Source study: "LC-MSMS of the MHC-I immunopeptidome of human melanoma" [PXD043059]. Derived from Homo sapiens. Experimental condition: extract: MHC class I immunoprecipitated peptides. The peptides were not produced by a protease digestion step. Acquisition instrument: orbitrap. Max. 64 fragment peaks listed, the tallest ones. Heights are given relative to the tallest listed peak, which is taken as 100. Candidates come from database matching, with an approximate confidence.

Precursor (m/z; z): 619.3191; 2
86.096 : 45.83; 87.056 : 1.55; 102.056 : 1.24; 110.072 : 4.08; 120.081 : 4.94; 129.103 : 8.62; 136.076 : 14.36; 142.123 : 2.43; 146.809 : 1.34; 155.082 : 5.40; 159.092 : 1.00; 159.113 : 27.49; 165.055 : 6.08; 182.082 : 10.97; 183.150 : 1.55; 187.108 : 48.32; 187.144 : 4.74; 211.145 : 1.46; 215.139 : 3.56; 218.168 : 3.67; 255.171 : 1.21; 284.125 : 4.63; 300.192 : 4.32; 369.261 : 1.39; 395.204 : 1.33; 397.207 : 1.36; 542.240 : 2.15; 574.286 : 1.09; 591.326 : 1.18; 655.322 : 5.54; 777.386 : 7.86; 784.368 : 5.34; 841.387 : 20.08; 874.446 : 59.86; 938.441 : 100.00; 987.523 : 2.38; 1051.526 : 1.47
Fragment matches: immonium L/I 86.10 | immonium E 102.06 | immonium Y 136.08 | int. PG 155.08 | a2 159.11 | y1 182.08 | int. LP-CO 183.15 | b2 187.11 | int. LP 211.15 | int. PGE 284.13 | b3 300.19 | y3 395.20 | int. LPGE 397.21 | y4 542.24 | y5-CH4SO 591.33 | y5 655.32 | y7-CH4SO 777.39 | y6 784.37 | y7 841.39 | y8-CH4SO 874.45 | y8 938.44 | y9-CH4SO 987.52 | y9 1051.53
Match: SVLPGELM(ox)RGY
Est. probability: 99%
Modifications: oxidation on M8; Theoretical neutral mass: 1236.6173 Da; Intensity explained: 89%; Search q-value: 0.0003; Protein's organism: Homo sapiens; Neutral mass: 1236.624 Da; Order not fixed by the main ion series: S1-V2, R9-G10